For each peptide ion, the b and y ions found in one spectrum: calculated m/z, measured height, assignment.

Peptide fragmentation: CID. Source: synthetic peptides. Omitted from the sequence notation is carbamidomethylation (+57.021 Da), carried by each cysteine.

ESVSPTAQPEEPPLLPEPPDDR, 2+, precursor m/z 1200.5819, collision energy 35
500.235 4 b5
599.278 14 y5
672.320 8 b7
728.321 6 y6
800.378 24 b8
800.896 24 y14^2
825.374 23 y7
897.431 4 b9
938.458 12 y8
999.494 76 y18^2
1026.474 2 b10
1043.010 47 y19^2
1092.545 5 y20^2
1136.061 86 y21^2
1155.516 100 b11
1245.647 25 y11
1349.622 1 b13
1374.690 3 y12
1462.706 7 b14
1600.785 52 y14
1728.844 64 y15
1799.881 13 y16
1801.885 15 b17
1898.938 1 b18
1995.991 1 b19
1997.981 9 y18

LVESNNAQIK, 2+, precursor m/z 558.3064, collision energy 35
213.160 19 b2
260.197 6 y2
342.202 7 b3
344.193 1 y6^2
387.709 1 y7^2
388.255 5 y3
429.234 4 b4
452.230 16 y8^2
459.293 7 y4
501.764 7 y9^2
543.277 2 b5
573.336 6 y5
657.320 2 b6
687.378 8 y6
728.357 2 b7
774.410 33 y7
856.416 4 b8
903.453 100 y8
969.500 8 b9
1002.521 2 y9

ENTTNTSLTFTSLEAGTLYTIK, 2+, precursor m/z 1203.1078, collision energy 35
361.245 7 y3
446.188 1 b4
524.308 22 y4
560.231 3 b5
598.332 2 y11^2
637.392 15 y5
648.856 1 y12^2
661.279 3 b6
722.390 1 y13^2
738.440 10 y6
748.311 1 b7
795.461 38 y7
829.456 2 y15^2
861.395 7 b8
866.498 56 y8
923.496 1 y17^2
962.443 10 b9
980.517 3 y18^2
995.541 60 y9
1108.625 33 y10
1109.511 28 b10
1138.586 4 y21^2
1195.657 18 y11
1210.559 1 b11
1296.705 82 y12
1297.591 49 b12
1410.675 7 b13
1443.773 71 y13
1539.717 8 b14
1544.821 100 y14
1610.754 12 b15
1657.905 20 y15
1667.776 4 b16
1744.937 20 y16
1768.824 4 b17
1845.984 14 y17
1881.908 3 b18
1960.027 7 y18

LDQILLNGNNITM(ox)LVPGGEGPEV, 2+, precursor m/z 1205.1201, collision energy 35
344.182 1 y3
401.203 1 y4
470.261 1 b4
583.345 1 b5
587.267 1 y6
696.429 1 b6
741.341 100 y8
810.472 1 b7
840.410 5 y9
867.493 1 b8
953.494 2 y10
981.536 1 b9
1095.579 1 b10
1100.529 3 y11
1309.711 2 b12
1314.661 1 y13
1428.704 1 y14
1456.746 3 b13
1542.747 1 y15
1569.830 4 b14
1599.768 3 y16
1668.899 92 b15
1713.811 2 y17
1765.952 1 b16
1822.973 1 b17
1826.895 4 y18
1879.995 1 b18
1939.979 1 y19

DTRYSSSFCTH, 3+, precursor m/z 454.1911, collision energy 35
129.066 1 y2^2
156.077 10 y1
187.095 3 b3^2
209.081 4 y3^2
217.082 6 b2
257.124 8 y2
268.627 2 b4^2
282.615 51 y4^2
355.659 30 b6^2
369.647 28 y6^2
373.183 7 b3
399.175 44 b7^2
413.163 5 y7^2
417.155 82 y3
472.709 20 b8^2
494.695 5 y8^2
536.246 10 b4
552.724 10 b9^2
564.224 100 y4
572.746 19 y9^2
603.248 6 b10^2
623.269 28 y10^2
623.278 28 b5
651.255 46 y5
710.310 31 b6
738.288 14 y6
797.342 20 b7
825.320 1 y7
944.411 2 b8
1104.442 1 b9

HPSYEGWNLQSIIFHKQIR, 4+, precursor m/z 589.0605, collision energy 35
175.119 1 y1
227.810 1 y5^3
235.119 7 b2
243.111 1 b4^2
272.682 1 y4^2
288.203 1 y2
307.632 1 b5^2
322.151 1 b3
336.143 1 b6^2
341.211 1 y5^2
352.222 1 y8^3
381.233 1 y9^3
414.746 2 y6^2
416.262 2 y3
423.919 3 y10^3
429.182 14 b7^2
461.614 14 y11^3
471.288 6 y7^2
485.214 4 b4
486.204 11 b8^2
499.628 19 y12^3
527.830 15 y8^2
542.746 31 b9^2
571.346 49 y9^2
580.662 44 y14^3
606.775 2 b10^2
614.257 8 b5
623.676 1 y15^3
635.375 100 y10^2
646.660 1 b16^3
650.291 3 b11^2
671.278 19 b6
681.415 1 y5
689.346 2 b17^3
691.917 45 y11^2
707.041 4 y17^3
727.041 1 b18^3
739.392 10 y18^3
748.938 46 y12^2
763.375 1 b13^2
828.484 1 y6
841.978 2 y13^2
857.358 15 b7
905.439 1 b15^2
935.010 1 y15^2
941.568 1 y7
971.401 18 b8
1033.516 1 b17^2
1054.652 1 y8
1060.058 1 y17^2
1084.485 2 b9
1141.684 1 y9
1212.543 1 b10
1496.870 1 y12

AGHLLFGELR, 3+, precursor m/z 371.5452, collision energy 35
129.066 2 b2
144.605 1 y2^2
175.119 5 y1
190.108 1 b4^2
209.126 2 y3^2
237.637 16 y4^2
246.650 6 b5^2
266.125 3 b3
288.203 31 y2
311.171 54 y5^2
320.184 41 b6^2
348.695 11 b7^2
379.209 5 b4
413.216 10 b8^2
417.246 19 y3
424.255 1 y7^2
469.758 2 b9^2
474.267 100 y4
492.293 33 b5
521.296 5 y9^2
621.336 12 y5
639.361 16 b6
696.383 2 b7
734.420 1 y6
825.425 1 b8

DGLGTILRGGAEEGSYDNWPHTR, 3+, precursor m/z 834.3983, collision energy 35
255.643 1 y4^2
276.167 9 y2
286.140 3 b3
343.161 3 b4
405.704 10 y6^2
413.226 8 y3
442.253 10 b9^2
444.209 7 b5
463.217 2 y7^2
470.764 8 b10^2
506.283 5 b11^2
510.278 100 y4
544.749 7 y8^2
557.293 11 b6
588.265 16 y9^2
616.776 10 y10^2
635.325 8 b13^2
663.836 13 b14^2
670.377 12 b7
681.297 15 y11^2
696.358 37 y5
707.352 15 b15^2
745.818 18 y12^2
781.337 23 y13^2
788.884 28 b16^2
809.848 40 y14^2
810.401 38 y6
826.478 63 b8
838.358 1 y15^2
846.397 9 b17^2
883.500 9 b9
903.419 12 b18^2
916.409 12 y16^2
925.427 28 y7
940.521 8 b10
972.951 21 y17^2
996.458 67 b19^2
1011.558 13 b11
1029.493 37 y18^2
1088.491 18 y8
1108.528 67 y20^2
1113.514 19 b21^2
1140.601 15 b12
1164.038 18 b22^2
1175.523 6 y9
1193.580 4 y22^2
1232.544 11 y10
1269.643 10 b13
1326.665 6 b14
1361.587 2 y11
1413.697 7 b15
1490.630 2 y12
1691.787 2 b17
1991.909 4 b19

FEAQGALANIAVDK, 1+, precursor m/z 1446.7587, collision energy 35
432.245 4 y4
476.214 2 b4
533.235 1 b5
545.329 9 y5
604.273 7 b6
659.372 37 y6
717.357 12 b7
730.409 45 y7
788.394 23 b8
843.493 27 y8
902.437 26 b9
914.531 13 y9
971.552 43 y10
1015.521 86 b10
1086.558 38 b11
1099.611 13 y11
1170.648 100 y12
1185.626 46 b12
1299.690 4 y13
1300.653 35 b13

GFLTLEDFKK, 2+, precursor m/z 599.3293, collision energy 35
205.097 15 b2
275.208 3 y2
318.181 13 b3
390.219 1 y6^2
419.229 16 b4
422.276 18 y3
440.742 8 y7^2
497.284 62 y8^2
526.277 1 b9^2
532.313 6 b5
537.303 20 y4
570.819 7 y9^2
661.356 4 b6
666.346 48 y5
776.383 8 b7
779.430 57 y6
880.477 100 y7
923.451 6 b8
993.562 21 y8
1051.546 4 b9
1140.630 1 y9

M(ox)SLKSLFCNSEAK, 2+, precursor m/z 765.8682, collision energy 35
218.150 3 y2
235.075 9 b2
347.193 2 y3
348.159 28 b3
412.223 5 b7^2
428.187 3 y7^2
434.225 7 y4
476.254 8 b4
492.238 2 b8^2
528.245 3 y9^2
548.267 12 y5
549.260 6 b9^2
563.286 11 b5
592.292 19 y10^2
592.776 19 b10^2
648.834 13 y11^2
657.297 4 b11^2
676.370 14 b6
692.350 14 y12^2
692.815 14 b12^2
708.298 34 y6
823.438 9 b7
855.367 53 y7
968.451 35 y8
983.469 4 b8
1055.483 100 y9
1097.512 6 b9
1183.578 30 y10
1184.544 17 b10
1296.662 8 y11
1313.586 16 b11
1383.694 2 y12
1384.624 9 b12

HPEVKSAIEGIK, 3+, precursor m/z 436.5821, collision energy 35
147.113 4 y1
159.113 3 y3^2
235.119 12 b2
260.197 1 y2
280.176 2 y5^2
296.166 2 b5^2
315.695 3 y6^2
317.218 9 y3
339.682 2 b6^2
359.211 9 y7^2
364.162 15 b3
375.201 3 b7^2
423.258 4 y8^2
446.261 10 y4
463.230 11 b4
472.792 24 y9^2
496.264 2 b9^2
524.775 10 b10^2
537.314 4 y10^2
559.345 18 y5
581.317 8 b11^2
585.840 100 y11^2
591.325 17 b5
630.382 25 y6
678.357 1 b6
717.414 25 y7
749.394 1 b7
845.509 1 y8
862.478 1 b8
944.578 2 y9
991.521 1 b9
1048.542 1 b10

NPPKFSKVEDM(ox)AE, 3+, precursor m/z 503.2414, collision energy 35
148.060 8 y1
212.103 4 b2
219.098 8 y2
219.129 8 b4^2
309.156 1 b3
336.179 1 b6^2
366.133 2 y3
400.227 3 b7^2
419.187 3 y7^2
437.251 1 b4
449.761 2 b8^2
462.703 1 y8^2
481.160 8 y4
514.282 9 b9^2
536.237 1 y9^2
571.796 4 b10^2
584.319 1 b5
600.284 1 y10^2
610.202 2 y5
645.313 33 b11^2
648.811 23 y11^2
671.351 7 b6
680.832 100 b12^2
697.337 9 y12^2
709.271 2 y6
799.446 1 b7
837.366 1 y7
898.515 1 b8
924.398 1 y8
1027.557 1 b9
1071.466 1 y9

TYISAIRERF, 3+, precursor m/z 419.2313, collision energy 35
166.086 1 y1
226.119 1 y3^2
265.118 16 b2
304.169 1 y4^2
322.187 1 y2
360.711 1 y5^2
378.202 2 b3
396.230 2 y6^2
403.232 1 b7^2
439.746 14 y7^2
451.230 1 y3
465.234 1 b4
496.288 100 y8^2
536.271 1 b5
577.819 6 y9^2
649.356 1 b6
805.457 1 b7